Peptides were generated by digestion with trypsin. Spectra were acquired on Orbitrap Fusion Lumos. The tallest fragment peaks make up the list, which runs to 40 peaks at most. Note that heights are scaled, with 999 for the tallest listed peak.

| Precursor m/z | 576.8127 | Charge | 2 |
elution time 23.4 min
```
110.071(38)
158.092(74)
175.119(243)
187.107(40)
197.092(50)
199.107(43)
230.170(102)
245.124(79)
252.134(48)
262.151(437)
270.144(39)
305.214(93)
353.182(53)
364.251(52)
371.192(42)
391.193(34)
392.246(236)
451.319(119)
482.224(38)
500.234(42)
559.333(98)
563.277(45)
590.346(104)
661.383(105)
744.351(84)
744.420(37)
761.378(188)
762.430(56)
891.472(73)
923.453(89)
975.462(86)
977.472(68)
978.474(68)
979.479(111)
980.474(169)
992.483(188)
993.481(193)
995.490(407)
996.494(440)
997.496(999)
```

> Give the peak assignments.
262.151,y2
175.119,y1
392.246,b1
761.378,y7
661.383,b4
590.346,b3
305.214,tag ion
744.351,y7-NH3
245.124,y2-NH3
158.092,y1-NH3
891.472,b6
762.430,b5
364.251,a1
252.134,PTA-H2O internal
563.277,y5
371.192,PTAT internal
500.234,PTATE internal
270.144,PTA internal
744.420,b5-H2O
391.193,y3

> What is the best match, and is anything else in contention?
[TMTpro]-SPTATESR, probability 0.99